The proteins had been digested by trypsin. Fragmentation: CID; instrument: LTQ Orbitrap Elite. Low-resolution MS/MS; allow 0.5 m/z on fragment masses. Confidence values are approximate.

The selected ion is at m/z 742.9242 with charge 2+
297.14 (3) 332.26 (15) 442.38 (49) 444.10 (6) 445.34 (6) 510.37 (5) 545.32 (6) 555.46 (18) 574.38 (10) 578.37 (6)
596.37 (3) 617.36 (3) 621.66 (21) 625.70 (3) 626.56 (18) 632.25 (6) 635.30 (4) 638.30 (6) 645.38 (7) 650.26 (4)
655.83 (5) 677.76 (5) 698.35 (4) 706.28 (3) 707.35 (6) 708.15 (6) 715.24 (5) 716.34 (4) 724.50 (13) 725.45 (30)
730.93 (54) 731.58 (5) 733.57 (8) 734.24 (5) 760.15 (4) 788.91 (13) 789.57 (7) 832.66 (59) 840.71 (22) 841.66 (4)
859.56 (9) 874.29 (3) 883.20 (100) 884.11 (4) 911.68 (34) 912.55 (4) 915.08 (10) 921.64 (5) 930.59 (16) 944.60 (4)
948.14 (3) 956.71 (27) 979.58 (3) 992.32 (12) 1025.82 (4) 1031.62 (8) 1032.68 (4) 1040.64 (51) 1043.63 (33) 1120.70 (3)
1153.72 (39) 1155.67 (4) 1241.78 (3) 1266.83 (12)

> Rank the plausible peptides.
M(+15.99)ALLEADVALPVVK (prob. 99%)

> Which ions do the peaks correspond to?
- y4, 442.38
- y5, 555.46
- y6, 626.56
- y7, 725.45
- y8, 840.71
- y9, 911.68
- y10, 1040.64
- y11, 1153.72
- y12, 1266.83
- b3, 332.26
- b4, 445.34
- b5, 574.38
- b6, 645.38
- b8, 859.56
- b9, 930.59
- b10, 1043.63
- a6, 617.36
- y8 isotope, 841.66

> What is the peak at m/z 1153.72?
For m/z 1153.72, the assignment is y11: the last 11 residues (LEADVALPVVK), charge 1+.